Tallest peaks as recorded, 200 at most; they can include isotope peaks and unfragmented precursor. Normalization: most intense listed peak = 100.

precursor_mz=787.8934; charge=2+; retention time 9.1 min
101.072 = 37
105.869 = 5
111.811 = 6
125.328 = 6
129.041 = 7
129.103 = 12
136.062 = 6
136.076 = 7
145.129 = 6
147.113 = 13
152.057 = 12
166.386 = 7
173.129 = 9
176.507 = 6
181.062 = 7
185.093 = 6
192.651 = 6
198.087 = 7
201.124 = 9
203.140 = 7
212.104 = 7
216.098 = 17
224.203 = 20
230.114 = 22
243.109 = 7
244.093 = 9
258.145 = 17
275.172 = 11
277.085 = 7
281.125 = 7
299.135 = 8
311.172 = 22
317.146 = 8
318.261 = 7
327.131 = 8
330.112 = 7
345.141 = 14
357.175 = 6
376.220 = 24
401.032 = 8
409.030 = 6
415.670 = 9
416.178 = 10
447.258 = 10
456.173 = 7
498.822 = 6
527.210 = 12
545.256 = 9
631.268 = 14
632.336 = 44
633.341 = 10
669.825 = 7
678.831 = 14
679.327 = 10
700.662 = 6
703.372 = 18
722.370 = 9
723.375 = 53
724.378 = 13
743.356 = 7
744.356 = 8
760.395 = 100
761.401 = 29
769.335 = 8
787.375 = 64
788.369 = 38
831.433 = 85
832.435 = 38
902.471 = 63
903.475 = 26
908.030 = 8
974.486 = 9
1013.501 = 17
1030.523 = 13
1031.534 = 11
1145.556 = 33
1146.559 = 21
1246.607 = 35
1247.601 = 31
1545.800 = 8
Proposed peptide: ISQTDQAAGAGQATQK 0.99
PTMs: none | Formula: C63H107N21O26 | Calculated monoisotopic mass: 1573.7696 Da | Precursor mass error: +1.7 ppm | Share of listed intensity explained: 67% | Bond coverage: 13 of 15 | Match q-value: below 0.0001 | Measured neutral mass: 1573.772 Da
Matched peaks: 101.072 = imm. Q, 129.103 = y1-H2O, 147.113 = y1, 173.129 = a2, 198.087 = SQ-H2O internal, 201.124 = b2, 212.104 = QT-H2O internal, 216.098 = SQ internal, 230.114 = QT internal, 244.093 = DQ internal, 258.145 = y2-NH3, 275.172 = y2, 299.135 = SQT-H2O internal, 311.172 = b3-H2O, 317.146 = SQT internal, 327.131 = QTD-H2O internal, 345.141 = QTD internal, 376.220 = y3, 416.178 = TDQA internal, 447.258 = y4, 545.256 = b5, 632.336 = y6, 633.341 = y6 iso1, 678.831 = y14-H2O++, 679.327 = y14-H2O++ iso1, 703.372 = y7, 744.356 = b7, 760.395 = y8, 761.401 = y8 iso1, 831.433 = y9, 832.435 = y9 iso1, 902.471 = y10, 903.475 = y10 iso1, 1013.501 = y11-NH3, 1030.523 = y11, 1031.534 = y11 iso1, 1145.556 = y12, 1146.559 = y12 iso1, 1246.607 = y13, 1247.601 = y13 iso1

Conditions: The study asks how loss of mitochondrial tRNA and ribosomal protein genes has reshaped the mitochondrial translation machinery, by comparing proteomes of purified mitochondria, purified chloroplasts and total leaf tissue across flowering plants with different mitochondrial gene content. Two biological replicates were taken per species and sample type. This subset holds the Arabidopsis thaliana purified chloroplast replicates. Sample conditions: organism: Arabidopsis thaliana; strain: Col-0; material: purified chloroplasts from rosette leaves; time: about 9 weeks after sowing; medium: potting mix, short day (10 h light); extract: PreOmics iST lysis, S-trap tryptic digest. For digestion, trypsin was used. The spectra come from Q Exactive HF, and fragmentation was by HCD.